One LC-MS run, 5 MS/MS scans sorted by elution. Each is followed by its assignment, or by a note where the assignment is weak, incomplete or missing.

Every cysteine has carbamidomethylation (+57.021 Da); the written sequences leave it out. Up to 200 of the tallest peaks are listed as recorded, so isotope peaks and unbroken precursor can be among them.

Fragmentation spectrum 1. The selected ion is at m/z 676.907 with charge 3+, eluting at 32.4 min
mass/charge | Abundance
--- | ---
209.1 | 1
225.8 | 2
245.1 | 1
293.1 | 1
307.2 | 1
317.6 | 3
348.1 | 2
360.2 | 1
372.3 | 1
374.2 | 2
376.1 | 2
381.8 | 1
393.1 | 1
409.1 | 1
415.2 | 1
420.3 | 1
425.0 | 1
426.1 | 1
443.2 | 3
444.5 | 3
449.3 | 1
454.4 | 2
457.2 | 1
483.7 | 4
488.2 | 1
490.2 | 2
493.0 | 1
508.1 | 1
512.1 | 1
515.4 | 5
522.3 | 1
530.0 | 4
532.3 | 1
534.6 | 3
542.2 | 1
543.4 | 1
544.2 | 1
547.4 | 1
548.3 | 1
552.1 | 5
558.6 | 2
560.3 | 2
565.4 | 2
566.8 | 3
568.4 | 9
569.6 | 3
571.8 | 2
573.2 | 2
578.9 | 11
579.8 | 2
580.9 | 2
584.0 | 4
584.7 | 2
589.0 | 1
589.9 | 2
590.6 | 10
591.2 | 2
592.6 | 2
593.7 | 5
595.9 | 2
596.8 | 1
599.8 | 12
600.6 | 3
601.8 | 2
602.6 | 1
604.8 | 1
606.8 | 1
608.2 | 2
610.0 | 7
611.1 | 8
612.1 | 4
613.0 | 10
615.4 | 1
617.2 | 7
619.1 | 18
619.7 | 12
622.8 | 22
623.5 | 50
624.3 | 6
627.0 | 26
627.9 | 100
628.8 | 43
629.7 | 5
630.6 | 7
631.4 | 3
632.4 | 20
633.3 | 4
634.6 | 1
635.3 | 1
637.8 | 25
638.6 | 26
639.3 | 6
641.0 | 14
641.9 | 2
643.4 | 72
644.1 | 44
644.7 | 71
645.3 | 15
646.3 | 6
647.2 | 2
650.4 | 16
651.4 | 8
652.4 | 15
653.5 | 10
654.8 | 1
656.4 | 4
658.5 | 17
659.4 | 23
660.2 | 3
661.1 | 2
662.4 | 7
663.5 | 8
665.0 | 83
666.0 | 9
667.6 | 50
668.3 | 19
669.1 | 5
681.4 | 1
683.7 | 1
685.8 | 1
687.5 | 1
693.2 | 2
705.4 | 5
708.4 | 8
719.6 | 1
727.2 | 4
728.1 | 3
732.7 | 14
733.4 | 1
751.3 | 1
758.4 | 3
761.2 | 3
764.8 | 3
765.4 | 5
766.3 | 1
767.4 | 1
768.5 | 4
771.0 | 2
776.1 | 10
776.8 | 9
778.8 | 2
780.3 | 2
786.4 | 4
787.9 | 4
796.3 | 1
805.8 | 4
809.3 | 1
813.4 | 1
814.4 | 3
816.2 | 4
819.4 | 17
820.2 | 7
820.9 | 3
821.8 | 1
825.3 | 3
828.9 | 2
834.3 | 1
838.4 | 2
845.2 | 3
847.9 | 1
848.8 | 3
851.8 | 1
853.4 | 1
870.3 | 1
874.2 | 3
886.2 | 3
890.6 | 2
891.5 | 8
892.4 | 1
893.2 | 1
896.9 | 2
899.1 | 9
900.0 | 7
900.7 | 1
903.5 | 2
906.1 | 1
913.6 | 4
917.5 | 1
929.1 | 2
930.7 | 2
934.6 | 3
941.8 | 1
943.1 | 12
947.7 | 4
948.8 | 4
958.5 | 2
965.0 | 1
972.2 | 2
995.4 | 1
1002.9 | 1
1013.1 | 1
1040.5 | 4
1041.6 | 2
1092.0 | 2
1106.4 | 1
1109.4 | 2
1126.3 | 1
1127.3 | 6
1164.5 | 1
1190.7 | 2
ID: GSSCSS(ph)SETSDDDSESRR (confidence 25%); alternatively GSSCSSSET(ph)SDDDSESRR (confidence 20%); alternatively GSSCSSSETS(ph)DDDSESRR (confidence 20%); alternatively GSSCSSS(ph)ETSDDDSESRR (confidence 10%)
Localization is not certain.
Fragment matches for the leading candidate: precursor-H3PO4³⁺ at 644.7; y14²⁺ at 819.4; b14-H2O²⁺ at 732.7; b12²⁺ at 641.0; y16²⁺ at 943.1; y13²⁺ at 776.1

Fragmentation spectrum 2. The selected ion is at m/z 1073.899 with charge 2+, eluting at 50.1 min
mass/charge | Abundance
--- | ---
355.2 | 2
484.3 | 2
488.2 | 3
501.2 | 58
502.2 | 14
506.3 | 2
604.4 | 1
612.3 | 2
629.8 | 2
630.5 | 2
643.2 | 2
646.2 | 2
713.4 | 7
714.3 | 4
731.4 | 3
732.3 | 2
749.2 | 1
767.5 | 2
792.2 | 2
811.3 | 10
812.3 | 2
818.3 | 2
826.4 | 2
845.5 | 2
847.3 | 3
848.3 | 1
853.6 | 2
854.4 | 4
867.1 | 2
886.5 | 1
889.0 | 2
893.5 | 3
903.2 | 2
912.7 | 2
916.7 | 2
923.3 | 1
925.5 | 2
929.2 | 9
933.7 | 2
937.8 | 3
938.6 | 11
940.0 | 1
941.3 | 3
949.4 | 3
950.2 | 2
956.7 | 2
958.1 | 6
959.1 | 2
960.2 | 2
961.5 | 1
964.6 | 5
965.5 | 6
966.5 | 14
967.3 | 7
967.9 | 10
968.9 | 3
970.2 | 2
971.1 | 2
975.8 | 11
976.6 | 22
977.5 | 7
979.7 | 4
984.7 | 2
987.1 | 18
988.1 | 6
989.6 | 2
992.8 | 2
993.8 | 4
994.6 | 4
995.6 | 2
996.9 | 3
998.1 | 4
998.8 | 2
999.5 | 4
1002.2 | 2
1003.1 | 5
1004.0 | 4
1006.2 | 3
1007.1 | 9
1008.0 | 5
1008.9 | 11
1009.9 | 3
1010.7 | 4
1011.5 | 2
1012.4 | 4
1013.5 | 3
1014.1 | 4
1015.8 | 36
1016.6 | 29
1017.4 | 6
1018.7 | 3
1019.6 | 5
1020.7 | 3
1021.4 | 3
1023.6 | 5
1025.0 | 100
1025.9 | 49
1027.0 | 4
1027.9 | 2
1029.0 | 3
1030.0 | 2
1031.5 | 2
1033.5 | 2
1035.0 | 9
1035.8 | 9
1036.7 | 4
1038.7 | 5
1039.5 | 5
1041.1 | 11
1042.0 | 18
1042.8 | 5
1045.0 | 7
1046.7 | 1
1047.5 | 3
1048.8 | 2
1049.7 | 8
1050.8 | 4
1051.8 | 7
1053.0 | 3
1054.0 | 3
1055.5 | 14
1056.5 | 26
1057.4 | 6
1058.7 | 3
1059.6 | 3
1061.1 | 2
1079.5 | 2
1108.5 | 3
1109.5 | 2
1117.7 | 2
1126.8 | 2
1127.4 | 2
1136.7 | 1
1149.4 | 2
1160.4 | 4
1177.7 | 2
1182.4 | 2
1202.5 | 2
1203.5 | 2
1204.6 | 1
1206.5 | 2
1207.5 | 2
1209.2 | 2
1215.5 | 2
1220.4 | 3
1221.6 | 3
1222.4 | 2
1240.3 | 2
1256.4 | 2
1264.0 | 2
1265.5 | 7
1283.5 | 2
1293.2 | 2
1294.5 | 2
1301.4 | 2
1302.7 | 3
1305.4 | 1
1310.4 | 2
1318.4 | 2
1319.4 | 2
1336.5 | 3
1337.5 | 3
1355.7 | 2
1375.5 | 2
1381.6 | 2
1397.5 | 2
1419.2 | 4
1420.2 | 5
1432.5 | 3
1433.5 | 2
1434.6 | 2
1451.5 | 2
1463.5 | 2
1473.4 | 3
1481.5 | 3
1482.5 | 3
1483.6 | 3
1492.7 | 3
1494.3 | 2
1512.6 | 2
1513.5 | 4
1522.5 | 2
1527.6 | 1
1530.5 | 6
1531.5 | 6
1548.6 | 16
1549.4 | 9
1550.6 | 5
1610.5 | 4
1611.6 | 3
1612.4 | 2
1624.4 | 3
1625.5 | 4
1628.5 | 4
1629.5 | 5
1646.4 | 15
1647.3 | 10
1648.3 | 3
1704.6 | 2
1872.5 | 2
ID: SSPAYCT(ph)SSSDIT(ph)EPEQK (confidence 30%); alternatively SSPAYCTSS(ph)SDIT(ph)EPEQK (confidence 25%); alternatively SSPAYCTSSS(ph)DIT(ph)EPEQK (confidence 10%); alternatively SSPAYCTS(ph)SSDIT(ph)EPEQK (confidence 10%)
Localization is not certain.
Fragment matches for the leading candidate: precursor-H3PO4²⁺ at 1025.0; y4 at 501.2; y16²⁺ at 987.1; b14-H3PO4 at 1548.6; b14 at 1646.4; y4+i at 502.2; y15²⁺ at 938.6; b14+i at 1647.3; y6 at 811.3; b14-H3PO4+i at 1549.4; y6-H3PO4 at 713.4; y8 at 1039.5; y6-H3PO4+i at 714.3; b14-H2O at 1628.5; y12 at 1481.5; b12 at 1336.5; b12+i at 1337.5; b7 at 847.3; y12+i at 1482.5; y8-H3PO4 at 941.3; b5-H2O at 488.2; b5 at 506.3; y6+i at 812.3; y11-H3PO4 at 1202.5; y11-NH3 at 1283.5; y7-H3PO4 at 826.4; b16 at 1872.5; b9-H3PO4 at 923.3; b7-H3PO4 at 749.2; b7+i at 848.3

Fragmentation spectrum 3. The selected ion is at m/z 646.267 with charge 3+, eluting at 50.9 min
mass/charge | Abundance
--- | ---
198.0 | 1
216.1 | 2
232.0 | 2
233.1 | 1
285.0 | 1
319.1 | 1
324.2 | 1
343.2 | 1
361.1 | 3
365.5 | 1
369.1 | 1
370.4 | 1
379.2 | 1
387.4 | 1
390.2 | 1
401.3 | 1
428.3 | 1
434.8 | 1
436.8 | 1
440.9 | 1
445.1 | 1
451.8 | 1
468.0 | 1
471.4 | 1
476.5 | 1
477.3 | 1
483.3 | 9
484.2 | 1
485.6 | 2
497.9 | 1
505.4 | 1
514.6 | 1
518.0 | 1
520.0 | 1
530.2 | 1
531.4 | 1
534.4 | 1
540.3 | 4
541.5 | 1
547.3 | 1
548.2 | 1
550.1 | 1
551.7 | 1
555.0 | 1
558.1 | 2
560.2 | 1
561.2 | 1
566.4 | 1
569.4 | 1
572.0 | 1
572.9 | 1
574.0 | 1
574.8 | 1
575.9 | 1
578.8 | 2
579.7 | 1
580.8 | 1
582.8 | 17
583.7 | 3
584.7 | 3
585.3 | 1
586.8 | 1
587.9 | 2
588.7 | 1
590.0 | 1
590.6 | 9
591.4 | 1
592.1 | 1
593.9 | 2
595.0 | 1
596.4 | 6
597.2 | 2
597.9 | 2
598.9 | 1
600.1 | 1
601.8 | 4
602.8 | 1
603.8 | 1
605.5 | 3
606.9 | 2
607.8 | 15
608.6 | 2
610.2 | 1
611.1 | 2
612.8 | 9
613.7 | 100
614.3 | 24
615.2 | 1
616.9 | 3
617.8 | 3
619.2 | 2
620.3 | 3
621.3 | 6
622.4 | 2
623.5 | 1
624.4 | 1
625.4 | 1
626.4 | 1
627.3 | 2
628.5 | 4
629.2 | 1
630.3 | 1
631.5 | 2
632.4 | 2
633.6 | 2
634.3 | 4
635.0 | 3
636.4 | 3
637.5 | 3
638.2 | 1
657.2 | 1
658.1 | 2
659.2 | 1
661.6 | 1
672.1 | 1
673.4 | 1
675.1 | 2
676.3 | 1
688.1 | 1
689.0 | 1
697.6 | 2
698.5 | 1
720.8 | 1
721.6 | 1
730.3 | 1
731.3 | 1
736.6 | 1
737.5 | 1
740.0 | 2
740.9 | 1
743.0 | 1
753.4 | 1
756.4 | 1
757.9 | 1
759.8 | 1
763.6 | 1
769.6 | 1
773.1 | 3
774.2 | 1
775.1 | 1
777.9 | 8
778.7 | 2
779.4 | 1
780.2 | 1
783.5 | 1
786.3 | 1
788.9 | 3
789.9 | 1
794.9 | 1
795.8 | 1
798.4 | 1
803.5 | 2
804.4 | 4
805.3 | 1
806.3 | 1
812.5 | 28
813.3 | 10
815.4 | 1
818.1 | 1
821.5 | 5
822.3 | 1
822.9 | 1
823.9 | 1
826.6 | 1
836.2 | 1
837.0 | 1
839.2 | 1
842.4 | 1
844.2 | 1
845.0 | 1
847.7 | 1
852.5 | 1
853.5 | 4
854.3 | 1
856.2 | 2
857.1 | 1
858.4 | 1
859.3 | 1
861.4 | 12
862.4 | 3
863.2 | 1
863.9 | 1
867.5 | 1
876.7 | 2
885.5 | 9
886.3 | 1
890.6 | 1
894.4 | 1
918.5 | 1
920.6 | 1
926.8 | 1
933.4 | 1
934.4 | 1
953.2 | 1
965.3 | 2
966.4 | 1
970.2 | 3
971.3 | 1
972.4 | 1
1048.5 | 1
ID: SKS(ph)CDDGLNTFRDEGR (confidence 85%); alternatively S(ph)KSCDDGLNTFRDEGR (confidence 15%)
Localization is not certain.
Modified residues: phosphorylation on S3
Molecular formula: C73H118N25O33PS
Intensity explained: 46%
Stretches of unproven order: S1-K2, C4-D6, G7-D13, G15-R16
Fragment matches for the leading candidate: precursor-H3PO4³⁺ at 613.7; y14-H3PO4²⁺ at 812.5; y5-H2O at 614.3; y10²⁺ at 582.8; y14²⁺ at 861.4; y13²⁺ at 777.9; b14²⁺ at 853.5; b14-H3PO4²⁺ at 804.4; b13²⁺ at 788.9; b6 at 773.1; y3 at 361.1; b13-H3PO4²⁺ at 740.0; b2 at 216.1; b6-H3PO4 at 675.1; y2 at 232.0; b6+i at 774.2; b6-H3PO4+i at 676.3; y5-H2O+i at 615.2

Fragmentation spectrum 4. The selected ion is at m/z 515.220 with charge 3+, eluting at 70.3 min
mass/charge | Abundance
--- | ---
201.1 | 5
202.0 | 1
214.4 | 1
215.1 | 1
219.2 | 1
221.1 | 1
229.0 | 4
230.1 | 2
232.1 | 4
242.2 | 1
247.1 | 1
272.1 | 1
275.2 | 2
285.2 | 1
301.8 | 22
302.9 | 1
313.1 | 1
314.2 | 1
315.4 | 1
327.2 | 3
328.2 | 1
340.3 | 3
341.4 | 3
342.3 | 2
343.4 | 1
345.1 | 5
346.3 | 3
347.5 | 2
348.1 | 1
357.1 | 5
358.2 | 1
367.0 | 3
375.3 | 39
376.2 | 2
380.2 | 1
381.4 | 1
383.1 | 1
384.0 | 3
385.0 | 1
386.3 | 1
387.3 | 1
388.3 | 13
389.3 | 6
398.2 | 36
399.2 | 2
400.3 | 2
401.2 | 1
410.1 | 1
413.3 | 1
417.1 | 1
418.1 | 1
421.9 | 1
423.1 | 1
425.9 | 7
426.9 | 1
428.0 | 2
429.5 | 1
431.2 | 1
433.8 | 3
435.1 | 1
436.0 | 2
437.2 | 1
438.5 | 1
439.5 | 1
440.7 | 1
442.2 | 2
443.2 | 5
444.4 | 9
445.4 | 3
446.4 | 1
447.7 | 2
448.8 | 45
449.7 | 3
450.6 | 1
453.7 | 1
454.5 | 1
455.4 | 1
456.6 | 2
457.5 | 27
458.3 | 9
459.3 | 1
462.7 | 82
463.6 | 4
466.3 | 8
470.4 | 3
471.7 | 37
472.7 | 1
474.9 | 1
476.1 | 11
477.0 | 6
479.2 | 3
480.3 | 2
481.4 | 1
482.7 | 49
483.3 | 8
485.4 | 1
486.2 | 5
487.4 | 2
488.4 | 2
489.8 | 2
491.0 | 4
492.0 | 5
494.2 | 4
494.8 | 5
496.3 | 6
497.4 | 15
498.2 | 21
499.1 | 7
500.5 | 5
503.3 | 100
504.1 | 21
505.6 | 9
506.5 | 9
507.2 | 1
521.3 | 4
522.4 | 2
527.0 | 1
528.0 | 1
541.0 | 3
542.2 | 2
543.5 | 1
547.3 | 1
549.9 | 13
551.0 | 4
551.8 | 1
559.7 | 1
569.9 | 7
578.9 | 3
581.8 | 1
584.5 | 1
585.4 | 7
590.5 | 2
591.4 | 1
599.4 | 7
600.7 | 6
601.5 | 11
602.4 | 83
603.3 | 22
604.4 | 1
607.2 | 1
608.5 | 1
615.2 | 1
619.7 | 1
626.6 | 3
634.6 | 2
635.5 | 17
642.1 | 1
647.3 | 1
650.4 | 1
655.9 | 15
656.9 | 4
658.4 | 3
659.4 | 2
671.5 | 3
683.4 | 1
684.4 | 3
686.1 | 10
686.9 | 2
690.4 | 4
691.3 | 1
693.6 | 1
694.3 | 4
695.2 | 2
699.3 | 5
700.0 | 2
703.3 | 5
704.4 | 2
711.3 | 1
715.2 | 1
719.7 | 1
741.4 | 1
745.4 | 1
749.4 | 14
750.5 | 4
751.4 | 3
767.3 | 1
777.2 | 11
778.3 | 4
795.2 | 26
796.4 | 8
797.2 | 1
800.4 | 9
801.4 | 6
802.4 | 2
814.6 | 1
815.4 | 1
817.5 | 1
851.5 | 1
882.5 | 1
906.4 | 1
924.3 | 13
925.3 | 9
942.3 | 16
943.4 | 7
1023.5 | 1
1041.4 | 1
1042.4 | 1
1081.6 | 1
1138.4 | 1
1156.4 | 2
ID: (pyro)-QHSY(ph)DTFVDLQK (confidence 95%); alternatively (pyro)-QHS(ph)YDTFVDLQK (confidence 5%)
Localization is not certain.
Modified residues: cyclisation to pyroglutamate on the N-terminus and phosphorylation on Y4
Molecular formula: C66H95N16O25P
Intensity explained: 51%
Stretches of unproven order: Q1-Y4, D5-T6
Fragment matches for the leading candidate: y4 at 503.3; y5 at 602.4; b7-H2O²⁺ at 462.7; y6²⁺ at 375.3; b7²⁺ at 471.7; b6²⁺ at 398.2; b6 at 795.2; y5²⁺ at 301.8; y5+i at 603.3; y4+i at 504.1; b10²⁺ at 635.5; b7 at 942.3; y6 at 749.4; y3 at 388.3; b7-H2O at 924.3; b6-H2O at 777.2; b7-H2O+i at 925.3; y8²⁺ at 483.3; b6+i at 796.4; b7+i at 943.4; b11²⁺ at 699.3; y4-NH3 at 486.2; y6+i at 750.5; b2-NH3 at 232.1; b8²⁺ at 521.3; b6-H2O+i at 778.3; y4-NH3+i at 487.4

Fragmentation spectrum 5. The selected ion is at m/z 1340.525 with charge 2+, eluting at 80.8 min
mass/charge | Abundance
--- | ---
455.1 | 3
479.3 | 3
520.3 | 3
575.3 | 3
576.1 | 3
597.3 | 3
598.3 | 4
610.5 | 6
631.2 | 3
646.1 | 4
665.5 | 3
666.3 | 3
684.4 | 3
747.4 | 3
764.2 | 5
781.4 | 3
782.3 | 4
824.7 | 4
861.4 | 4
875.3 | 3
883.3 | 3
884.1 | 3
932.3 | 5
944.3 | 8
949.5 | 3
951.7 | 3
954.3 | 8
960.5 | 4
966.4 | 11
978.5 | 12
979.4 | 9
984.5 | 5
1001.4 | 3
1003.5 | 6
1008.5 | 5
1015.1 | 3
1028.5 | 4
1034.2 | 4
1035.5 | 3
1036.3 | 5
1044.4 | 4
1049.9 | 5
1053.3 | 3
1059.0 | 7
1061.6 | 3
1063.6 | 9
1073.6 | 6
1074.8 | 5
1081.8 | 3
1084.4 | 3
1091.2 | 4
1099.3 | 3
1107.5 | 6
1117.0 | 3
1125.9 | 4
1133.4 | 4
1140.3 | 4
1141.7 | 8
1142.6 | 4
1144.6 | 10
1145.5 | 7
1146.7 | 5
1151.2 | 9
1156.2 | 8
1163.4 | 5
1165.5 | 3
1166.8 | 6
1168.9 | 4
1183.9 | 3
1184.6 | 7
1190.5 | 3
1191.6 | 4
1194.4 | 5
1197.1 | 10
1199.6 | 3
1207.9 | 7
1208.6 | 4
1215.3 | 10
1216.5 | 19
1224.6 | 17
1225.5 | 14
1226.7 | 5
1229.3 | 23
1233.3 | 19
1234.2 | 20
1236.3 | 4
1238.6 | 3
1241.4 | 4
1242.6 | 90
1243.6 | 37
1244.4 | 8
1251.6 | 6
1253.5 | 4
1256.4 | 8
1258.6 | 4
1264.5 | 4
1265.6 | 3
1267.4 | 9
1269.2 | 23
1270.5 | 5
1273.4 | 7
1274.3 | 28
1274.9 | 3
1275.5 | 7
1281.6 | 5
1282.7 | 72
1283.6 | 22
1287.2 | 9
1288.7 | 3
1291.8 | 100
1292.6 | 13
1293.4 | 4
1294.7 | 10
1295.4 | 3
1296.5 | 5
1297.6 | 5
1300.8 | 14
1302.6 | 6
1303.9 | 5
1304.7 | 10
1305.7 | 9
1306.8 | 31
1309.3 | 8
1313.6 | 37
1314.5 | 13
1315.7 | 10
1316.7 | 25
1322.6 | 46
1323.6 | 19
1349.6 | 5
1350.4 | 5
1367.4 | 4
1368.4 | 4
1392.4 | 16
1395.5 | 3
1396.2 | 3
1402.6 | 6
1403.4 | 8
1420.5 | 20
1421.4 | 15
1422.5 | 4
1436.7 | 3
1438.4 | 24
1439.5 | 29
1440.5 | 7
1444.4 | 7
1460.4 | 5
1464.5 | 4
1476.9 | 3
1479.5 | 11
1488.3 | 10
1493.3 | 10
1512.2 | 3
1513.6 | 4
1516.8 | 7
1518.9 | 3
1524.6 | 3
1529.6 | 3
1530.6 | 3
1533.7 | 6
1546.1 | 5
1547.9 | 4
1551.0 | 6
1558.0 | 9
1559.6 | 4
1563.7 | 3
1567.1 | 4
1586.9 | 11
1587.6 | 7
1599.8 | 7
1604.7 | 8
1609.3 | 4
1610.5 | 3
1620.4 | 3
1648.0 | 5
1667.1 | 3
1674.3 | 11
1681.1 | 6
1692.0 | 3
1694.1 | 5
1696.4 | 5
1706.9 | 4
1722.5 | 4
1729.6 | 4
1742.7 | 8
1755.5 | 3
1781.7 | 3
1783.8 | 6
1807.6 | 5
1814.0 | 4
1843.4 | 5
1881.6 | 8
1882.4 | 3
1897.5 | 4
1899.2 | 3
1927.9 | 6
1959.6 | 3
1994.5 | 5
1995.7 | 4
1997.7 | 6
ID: EKEPAEGNES(ph)SEAPS(ph)PVNAMNSFV (confidence 75%); alternatively EKEPAEGNESS(ph)EAPS(ph)PVNAMNSFV (confidence 15%)
Localization is not certain.
Fragment matches for the leading candidate: precursor-H3PO4²⁺ at 1291.8; y11 at 1242.6; y12 at 1313.6; y11+i at 1243.6; b13 at 1438.4; b13-H2O at 1420.5; b23-H3PO4²⁺ at 1233.3; y11-H2O at 1224.6; b13-H2O+i at 1421.4; y11-H2O+i at 1225.5; y12+i at 1314.5; y9 at 978.5; b9-H2O at 966.4; y11-H3PO4 at 1144.6; b10 at 1151.2; y9+i at 979.4; b17-NH3 at 1881.6; b15-H3PO4 at 1604.7; b12-H2O at 1349.6; b9 at 984.5; y7 at 782.3; b11 at 1238.6; y14 at 1529.6; y5 at 597.3; b6-H2O at 666.3; y14+i at 1530.6; b16-H2O at 1781.7; b17-NH3+i at 1882.4; b6 at 684.4

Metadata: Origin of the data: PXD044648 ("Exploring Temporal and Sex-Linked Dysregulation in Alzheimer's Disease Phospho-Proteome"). The origin of the sample is Mus musculus. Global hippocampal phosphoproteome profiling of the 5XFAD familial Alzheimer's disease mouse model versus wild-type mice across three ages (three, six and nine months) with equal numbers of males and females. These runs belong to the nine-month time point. Hippocampus lysed in 2% SDS with protease/phosphatase inhibitors, FASP digestion with LysC/trypsin, C18 desalting, TiO2 phosphopeptide enrichment; 300 ng injected, randomized; NanoAcquity UPLC with Orbitrap Elite LC-MS/MS. Sample conditions: material: hippocampus; time: 9 months of age; extract: TiO2-enriched phosphopeptides. Cleaved with trypsin. Instrument: LTQ Orbitrap Elite; fragmentation: CID. Fragment masses are of low resolution, good to about 0.5 m/z.